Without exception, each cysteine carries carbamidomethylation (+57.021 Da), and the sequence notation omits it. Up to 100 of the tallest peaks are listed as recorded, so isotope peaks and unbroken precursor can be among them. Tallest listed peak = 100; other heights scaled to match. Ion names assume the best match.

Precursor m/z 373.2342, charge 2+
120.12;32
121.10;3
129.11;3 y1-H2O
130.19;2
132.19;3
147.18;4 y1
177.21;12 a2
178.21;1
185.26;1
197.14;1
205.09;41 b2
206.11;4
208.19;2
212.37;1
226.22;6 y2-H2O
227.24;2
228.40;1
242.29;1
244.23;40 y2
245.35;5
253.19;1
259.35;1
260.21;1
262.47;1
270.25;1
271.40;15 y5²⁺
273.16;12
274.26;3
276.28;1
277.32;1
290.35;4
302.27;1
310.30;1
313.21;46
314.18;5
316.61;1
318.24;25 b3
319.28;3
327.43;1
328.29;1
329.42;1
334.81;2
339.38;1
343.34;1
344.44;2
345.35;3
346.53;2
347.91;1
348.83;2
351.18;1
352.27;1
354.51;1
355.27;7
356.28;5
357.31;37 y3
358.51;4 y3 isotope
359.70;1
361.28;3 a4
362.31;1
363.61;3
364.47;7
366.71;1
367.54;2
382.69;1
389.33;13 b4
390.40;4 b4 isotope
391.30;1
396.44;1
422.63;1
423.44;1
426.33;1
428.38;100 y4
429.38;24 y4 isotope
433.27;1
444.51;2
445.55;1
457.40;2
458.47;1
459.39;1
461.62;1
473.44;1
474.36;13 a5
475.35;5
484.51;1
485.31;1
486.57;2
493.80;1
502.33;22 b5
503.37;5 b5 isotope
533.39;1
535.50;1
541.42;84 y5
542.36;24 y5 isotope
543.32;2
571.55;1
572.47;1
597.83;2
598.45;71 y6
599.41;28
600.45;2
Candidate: FGIALPK
How sure: almost certain, 99%
Modified residues: none; Molecular formula: C37H60N8O8; Calculated monoisotopic mass: 744.4534 Da; Backbone bonds with an ion: 6 of 6; Precursor neutral mass: 744.454 Da

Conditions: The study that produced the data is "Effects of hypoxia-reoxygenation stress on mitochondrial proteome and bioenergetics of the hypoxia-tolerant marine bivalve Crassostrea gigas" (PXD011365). Species of origin: Magallana gigas. Conditions of this sample: material: gill mitochondria; extract: phosphoprotein-enriched mitochondrial proteins. The peptides come from proteins digested with trypsin. MS2 resolution: low (0.5 m/z tolerance).